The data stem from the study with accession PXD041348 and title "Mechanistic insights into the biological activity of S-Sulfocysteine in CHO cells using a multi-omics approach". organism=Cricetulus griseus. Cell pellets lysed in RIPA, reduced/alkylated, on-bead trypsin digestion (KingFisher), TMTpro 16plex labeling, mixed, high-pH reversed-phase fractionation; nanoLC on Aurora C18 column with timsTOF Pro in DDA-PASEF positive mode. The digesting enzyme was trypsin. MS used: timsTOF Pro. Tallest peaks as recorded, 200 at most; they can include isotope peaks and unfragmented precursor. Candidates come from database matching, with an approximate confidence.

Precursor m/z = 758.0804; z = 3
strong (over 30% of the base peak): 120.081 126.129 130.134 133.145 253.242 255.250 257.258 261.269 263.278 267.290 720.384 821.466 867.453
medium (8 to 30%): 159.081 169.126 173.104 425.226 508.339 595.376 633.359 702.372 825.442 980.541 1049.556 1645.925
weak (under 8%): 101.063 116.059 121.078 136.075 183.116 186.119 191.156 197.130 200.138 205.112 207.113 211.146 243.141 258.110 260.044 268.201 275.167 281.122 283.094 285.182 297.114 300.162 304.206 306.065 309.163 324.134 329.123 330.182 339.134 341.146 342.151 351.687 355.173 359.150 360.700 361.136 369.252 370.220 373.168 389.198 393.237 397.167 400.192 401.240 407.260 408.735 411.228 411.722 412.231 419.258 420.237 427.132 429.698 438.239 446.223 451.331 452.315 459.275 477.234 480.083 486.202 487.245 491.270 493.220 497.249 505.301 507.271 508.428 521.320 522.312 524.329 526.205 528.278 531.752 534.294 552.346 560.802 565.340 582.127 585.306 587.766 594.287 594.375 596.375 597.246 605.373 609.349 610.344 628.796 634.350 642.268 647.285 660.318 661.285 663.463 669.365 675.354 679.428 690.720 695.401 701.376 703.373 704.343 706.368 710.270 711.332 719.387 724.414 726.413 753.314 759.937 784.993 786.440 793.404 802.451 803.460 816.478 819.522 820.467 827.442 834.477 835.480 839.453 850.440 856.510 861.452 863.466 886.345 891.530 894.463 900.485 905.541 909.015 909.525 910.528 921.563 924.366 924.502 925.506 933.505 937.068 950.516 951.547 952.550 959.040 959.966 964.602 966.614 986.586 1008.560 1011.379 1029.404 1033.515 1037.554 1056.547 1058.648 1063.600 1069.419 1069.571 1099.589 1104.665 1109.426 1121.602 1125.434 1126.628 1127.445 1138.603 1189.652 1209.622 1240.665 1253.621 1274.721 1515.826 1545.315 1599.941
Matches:
#1 (+304.21)-EAQSFISAAIEPESGK(+304.21) - secure
Modified residues: a TMTpro tag on the N-terminus and a TMTpro tag on K16; Calculated monoisotopic mass: 2271.2244 Da; Precursor mass error: -2.2 ppm; Explained intensity: 37%; Cleavages seen: 12 of 15; Protein: Splicing regulatory glutamine/lysine-rich protein 1 (Srek1, G3H4M8); Residues: 287-302; Order taken from the database: E1-A2, S7-A8, G15-K16
Fragment assignments:
ion	m/z
y2	508.339
y3	595.376
y4	724.414
y5	821.466
y6	950.516
y7	1063.600
b2	505.301
b3	633.359
b4	720.384
b5	867.453
b6	980.541
b8	1138.603
b9	1209.622
y5-H2O	803.460
b4-H2O	702.372
b5-NH3	850.440
b7-H2O	1049.556
b8-NH3	1121.602
a5	839.453
imm(F)	120.081
reporter ion	126.129
reporter ion	130.134
reporter ion	133.145
y3 M+1	596.375
b4-H2O M+1	703.373